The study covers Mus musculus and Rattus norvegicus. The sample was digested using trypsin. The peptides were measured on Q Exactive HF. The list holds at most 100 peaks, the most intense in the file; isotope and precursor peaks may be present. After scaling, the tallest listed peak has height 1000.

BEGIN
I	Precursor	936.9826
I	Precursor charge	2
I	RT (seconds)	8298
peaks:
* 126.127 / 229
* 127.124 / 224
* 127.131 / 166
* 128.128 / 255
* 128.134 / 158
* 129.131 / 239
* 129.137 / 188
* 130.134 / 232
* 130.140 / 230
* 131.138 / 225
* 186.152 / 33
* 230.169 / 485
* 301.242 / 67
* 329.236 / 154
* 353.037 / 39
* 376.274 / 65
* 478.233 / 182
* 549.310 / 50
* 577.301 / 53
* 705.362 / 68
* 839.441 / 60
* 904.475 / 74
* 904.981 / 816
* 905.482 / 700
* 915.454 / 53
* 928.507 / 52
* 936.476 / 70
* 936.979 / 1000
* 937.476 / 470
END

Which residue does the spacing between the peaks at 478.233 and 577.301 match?
It works out to 99.068, which fits valine (V) (residue mass 99.068).

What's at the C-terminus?
K = lysine.

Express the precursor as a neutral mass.
From (m/z − 1.00728) × 2 we get 1871.951 Da.

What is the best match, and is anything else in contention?
- [TMT6plex]-VC[Methylthio]VQTVESGAM[Oxidation]TK[TMT6plex] (confidence 99%)

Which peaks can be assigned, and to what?
376.274,y1
839.441,y6
329.236,b1
478.233,b2
577.301,b3
705.362,b4
301.242,a1
549.310,a3
904.981,p-CH4SO^2
936.979,p^2
230.169,tag ion
126.127,reporter ion
127.124,reporter ion
127.131,reporter ion
128.128,reporter ion
128.134,reporter ion
129.131,reporter ion
129.137,reporter ion
130.134,reporter ion
130.140,reporter ion
131.138,reporter ion
905.482,p-CH4SO^2 isotope
937.476,p^2 isotope